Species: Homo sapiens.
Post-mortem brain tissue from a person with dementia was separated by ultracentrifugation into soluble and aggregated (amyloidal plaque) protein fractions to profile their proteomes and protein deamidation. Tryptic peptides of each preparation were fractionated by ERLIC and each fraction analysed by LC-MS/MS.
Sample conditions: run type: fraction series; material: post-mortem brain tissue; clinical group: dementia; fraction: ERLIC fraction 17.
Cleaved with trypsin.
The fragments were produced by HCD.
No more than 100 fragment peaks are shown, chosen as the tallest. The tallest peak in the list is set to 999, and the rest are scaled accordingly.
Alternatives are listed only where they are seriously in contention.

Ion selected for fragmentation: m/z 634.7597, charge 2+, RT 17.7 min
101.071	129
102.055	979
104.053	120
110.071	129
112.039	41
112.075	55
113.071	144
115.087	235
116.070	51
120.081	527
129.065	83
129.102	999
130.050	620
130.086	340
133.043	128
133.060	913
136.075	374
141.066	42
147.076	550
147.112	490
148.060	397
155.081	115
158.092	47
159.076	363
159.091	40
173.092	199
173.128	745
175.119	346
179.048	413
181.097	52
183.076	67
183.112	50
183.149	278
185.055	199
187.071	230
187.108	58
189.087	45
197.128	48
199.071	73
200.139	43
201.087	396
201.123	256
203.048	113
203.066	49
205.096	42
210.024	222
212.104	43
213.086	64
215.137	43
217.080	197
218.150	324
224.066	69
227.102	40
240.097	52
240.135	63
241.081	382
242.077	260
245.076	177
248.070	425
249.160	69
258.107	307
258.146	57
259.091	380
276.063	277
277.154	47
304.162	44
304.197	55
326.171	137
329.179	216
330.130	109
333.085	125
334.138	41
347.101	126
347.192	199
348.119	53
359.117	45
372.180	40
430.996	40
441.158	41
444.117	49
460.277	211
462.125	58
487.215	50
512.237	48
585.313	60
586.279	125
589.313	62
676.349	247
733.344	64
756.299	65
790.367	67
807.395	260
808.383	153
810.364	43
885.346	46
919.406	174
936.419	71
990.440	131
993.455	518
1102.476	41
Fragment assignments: 147.112 y1+ | 218.150 y2+ | 347.192 y3+ | 460.277 y4+ | 589.313 y5+ | 676.349 y6+ | 807.395 y7+ | 936.419 y8+ | 993.455 y9+ | 276.063 b2+ | 333.085 b3+ | 462.125 b4+ | 129.102 y1-H2O+ | 130.086 y1-NH3+ | 200.139 y2-H2O+ | 201.123 y2-NH3+ | 329.179 y3-H2O+ | 790.367 y7-NH3+ | 919.406 y8-NH3+ | 444.117 b4-H2O+ | 248.070 a2+ | 347.101 internal C(+57.02)GE | 348.119 internal EMS | 102.055 Imm-E | 104.053 Imm-M | 133.043 Imm-C(cam)
First choice: N(+0.98)C(+57.02)GEMSEIEAK (prob. 99%)
PTMs: deamidation on N1 and carbamidomethylation on C2
Monoisotopic mass: 1267.5061 Da
Precursor error: -1.0 ppm
Explained intensity: 36%
Bond coverage: 9 of 10
Protein match: Talin-2 (TLN2, Q9Y4G6)
Residues: 288-298
Organism: Homo sapiens
Measured neutral mass: 1267.505 Da